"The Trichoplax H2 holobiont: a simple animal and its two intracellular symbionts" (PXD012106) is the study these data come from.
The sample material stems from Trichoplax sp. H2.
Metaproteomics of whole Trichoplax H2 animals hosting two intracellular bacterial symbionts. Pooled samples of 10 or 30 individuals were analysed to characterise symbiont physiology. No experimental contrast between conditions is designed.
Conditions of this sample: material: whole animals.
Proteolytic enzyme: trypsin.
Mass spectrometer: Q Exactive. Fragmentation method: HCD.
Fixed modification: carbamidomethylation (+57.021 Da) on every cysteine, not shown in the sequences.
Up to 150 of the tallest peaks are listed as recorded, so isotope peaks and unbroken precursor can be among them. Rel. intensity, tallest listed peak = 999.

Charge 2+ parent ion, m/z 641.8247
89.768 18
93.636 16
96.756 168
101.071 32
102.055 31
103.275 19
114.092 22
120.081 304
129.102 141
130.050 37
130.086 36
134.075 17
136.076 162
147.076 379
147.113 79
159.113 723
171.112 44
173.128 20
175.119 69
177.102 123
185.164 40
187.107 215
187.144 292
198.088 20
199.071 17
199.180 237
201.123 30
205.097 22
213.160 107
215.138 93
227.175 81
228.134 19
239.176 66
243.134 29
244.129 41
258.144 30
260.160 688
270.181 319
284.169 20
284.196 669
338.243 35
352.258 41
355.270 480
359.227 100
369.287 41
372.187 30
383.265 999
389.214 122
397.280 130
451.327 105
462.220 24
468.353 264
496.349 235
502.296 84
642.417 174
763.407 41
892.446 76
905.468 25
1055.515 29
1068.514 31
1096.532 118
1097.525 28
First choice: SVGFENFLNQK (confidence 99%)
PTMs: none
Molecular formula: C58H87N15O18
Theoretical neutral mass: 1281.6354 Da
Precursor error: -0.4 ppm
Cleavages seen: 7 of 10
Protein match: 2-oxoglutarate dehydrogenase, mitochondrial (TRIADDRAFT_23841, B3RW26)
Location: 231-241
What each peak is:
  147.113 y1
  389.214 y3
  502.296 y4
  763.407 y6
  892.446 y7
  1096.532 y9
  187.107 b2
  244.129 b3
  129.102 y1-H2O
  130.086 y1-NH3
  258.144 y2-NH3
  372.187 y3-NH3
  159.113 a2
  101.071 imm. Q
  102.055 imm. E
  120.081 imm. F